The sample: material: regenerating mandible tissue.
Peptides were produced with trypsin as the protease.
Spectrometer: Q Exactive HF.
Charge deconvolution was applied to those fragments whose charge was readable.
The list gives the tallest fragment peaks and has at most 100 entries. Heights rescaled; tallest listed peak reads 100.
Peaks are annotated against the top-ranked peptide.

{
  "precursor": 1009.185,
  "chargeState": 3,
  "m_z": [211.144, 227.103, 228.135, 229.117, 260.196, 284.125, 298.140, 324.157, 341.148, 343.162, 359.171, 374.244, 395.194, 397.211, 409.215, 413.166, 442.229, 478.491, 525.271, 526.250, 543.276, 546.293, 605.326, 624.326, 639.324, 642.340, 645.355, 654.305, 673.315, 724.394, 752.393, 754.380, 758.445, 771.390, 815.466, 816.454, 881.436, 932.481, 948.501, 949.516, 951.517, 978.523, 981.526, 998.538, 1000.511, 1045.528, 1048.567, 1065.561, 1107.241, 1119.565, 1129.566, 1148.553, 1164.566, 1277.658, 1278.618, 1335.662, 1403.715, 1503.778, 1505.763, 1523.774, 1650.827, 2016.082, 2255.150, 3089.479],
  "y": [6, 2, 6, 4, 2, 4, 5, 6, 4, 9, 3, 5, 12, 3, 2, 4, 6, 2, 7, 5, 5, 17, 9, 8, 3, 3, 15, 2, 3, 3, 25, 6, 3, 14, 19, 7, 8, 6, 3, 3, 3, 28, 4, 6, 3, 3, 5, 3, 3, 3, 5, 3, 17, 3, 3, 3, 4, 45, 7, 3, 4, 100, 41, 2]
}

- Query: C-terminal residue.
  That is lysine (K).

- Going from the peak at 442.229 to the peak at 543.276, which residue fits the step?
  Observed 101.047, residue mass 101.048, matched to threonine (T).

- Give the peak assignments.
  260.196 y2 +LK; 374.244 y3 +N; 546.293 y5 +GD; 645.355 y6 +V; 758.445 y7 +I; 815.466 y8 +G; 978.523 y9 +Y; 1335.662 y12 +DEL; 1503.778 y14 +PA; 752.393 y14^2; 1650.827 y15 +F; 2255.150 y21; 228.135 b2 +NL; 343.162 b3 +D; 442.229 b4 +V; 543.276 b5 +T; 642.340 b6 +V; 771.390 b7 +E; 1119.565 y21-NH3^2; 525.271 b5-H2O; 526.250 b5-NH3; 624.326 b6-H2O; 1148.553 b11-NH3; 1505.763 b14-NH3; 211.144 internal PL; 227.103 internal EP; 229.117 internal LD; 284.125 internal PAD; 298.140 internal PEA; 324.157 internal EPP; 395.194 internal PPEA; 413.166 internal PADE; 605.326 internal PPEAPL

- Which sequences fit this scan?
  NLDVTVEPPEAPLFPADELYGIVGDNLK
Probability correct: 0.99

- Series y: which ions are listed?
  y2, y3, y5, y6, y7, y8, y9, y12, y14, y15 and y21.

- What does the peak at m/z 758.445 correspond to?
  Ion y7 is the peak at m/z 758.445: the last 7 residues (IVGDNLK), charge 1+.

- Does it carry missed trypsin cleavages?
  There are none.

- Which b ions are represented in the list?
  b2, b3, b4, b5, b6 and b7.